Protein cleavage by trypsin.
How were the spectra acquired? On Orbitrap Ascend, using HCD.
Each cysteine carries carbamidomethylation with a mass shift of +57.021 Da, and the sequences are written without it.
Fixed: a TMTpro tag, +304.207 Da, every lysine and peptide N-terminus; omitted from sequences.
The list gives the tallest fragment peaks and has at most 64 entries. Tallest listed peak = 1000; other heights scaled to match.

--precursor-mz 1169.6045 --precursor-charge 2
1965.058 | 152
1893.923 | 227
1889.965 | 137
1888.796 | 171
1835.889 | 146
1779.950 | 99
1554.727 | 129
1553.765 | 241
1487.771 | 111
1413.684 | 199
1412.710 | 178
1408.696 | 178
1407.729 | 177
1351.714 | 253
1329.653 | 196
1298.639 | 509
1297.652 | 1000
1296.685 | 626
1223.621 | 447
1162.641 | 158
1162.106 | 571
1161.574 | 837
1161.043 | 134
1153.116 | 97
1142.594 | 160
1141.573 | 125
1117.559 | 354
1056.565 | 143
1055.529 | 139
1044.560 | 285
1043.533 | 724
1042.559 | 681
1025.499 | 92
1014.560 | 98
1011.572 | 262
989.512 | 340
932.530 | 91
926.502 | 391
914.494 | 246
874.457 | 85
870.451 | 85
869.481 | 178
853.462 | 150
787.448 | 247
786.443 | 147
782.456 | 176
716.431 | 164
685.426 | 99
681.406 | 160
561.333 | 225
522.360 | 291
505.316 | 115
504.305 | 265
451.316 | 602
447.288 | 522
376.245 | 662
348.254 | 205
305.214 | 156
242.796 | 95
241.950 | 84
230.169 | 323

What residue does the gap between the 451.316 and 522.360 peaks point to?
It works out to 71.044, which fits alanine (A) (residue mass 71.037).

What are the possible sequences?
#1 AQGPQQQPGSEGPSYAK (confident)

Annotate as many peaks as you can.
m/z 305.214: intact tag
m/z 348.254: a1
m/z 376.245: b1
m/z 451.316: y1
m/z 504.305: b2
m/z 522.360: y2
m/z 561.333: b3
m/z 685.426: y3
m/z 786.443: b5
m/z 914.494: b6
m/z 1014.560: a7
m/z 1042.559: b7
m/z 1142.594: y8
m/z 1296.685: y10
m/z 1407.729: y11-NH3
m/z 1412.710: b11

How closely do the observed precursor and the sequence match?
-11.4 ppm, based on a calculated m/z of 1169.6178.